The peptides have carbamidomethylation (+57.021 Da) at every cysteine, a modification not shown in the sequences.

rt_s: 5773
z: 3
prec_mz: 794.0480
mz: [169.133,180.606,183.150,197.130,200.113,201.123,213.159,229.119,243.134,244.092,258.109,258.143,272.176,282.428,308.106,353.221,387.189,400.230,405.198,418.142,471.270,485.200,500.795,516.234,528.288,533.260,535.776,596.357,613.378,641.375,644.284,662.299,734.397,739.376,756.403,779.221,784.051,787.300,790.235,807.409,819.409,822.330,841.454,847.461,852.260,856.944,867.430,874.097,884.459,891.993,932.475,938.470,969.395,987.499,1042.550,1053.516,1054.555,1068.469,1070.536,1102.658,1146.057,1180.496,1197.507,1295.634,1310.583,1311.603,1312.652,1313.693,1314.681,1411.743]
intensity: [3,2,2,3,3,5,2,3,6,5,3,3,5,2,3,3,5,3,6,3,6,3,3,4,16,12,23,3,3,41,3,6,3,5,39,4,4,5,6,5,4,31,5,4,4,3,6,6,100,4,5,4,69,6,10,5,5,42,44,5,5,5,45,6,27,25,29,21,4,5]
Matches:
1) [+43.0058]-RSIAGIDQWLEVFCEQEEK	99%
Chemical formula: C103H158N28O35S
Theoretical neutral mass: 2379.1165 Da
Precursor error: +2.4 ppm
Protein match: DNA repair protein complementing XP-C cells (XPC, Q01831)
Protein positions: 523-541
Species: Homo sapiens
Order not fixed by the main ion series: S2-I3, E17-K19
Peaks accounted for:
200.113  b1
201.123  SI internal
229.119  ID internal
243.134  LE internal
244.092  DQ internal
258.109  EQ internal
258.143  y2-H2O
308.106  FC internal
387.189  y3-H2O
400.230  b3
405.198  y3
418.142  CEQ internal
471.270  b4
485.200  y7(2+)
516.234  y4-NH3
528.288  b5
533.260  y4
535.776  b9(2+)
613.378  a6
641.375  b6
644.284  y5-H2O
662.299  y5
739.376  b7-NH3
756.403  b7
822.330  y6
867.430  b8-NH3
884.459  b8
969.395  y7
1053.516  b9-NH3
1068.469  y8
1070.536  b9
1180.496  y9-NH3
1197.507  y9
1295.634  b11-NH3
1310.583  y10
1312.652  b11
1411.743  b12

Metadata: Sample organism: Homo sapiens. Digestion of the proteins employed trypsin. MS/MS fragmentation: HCD.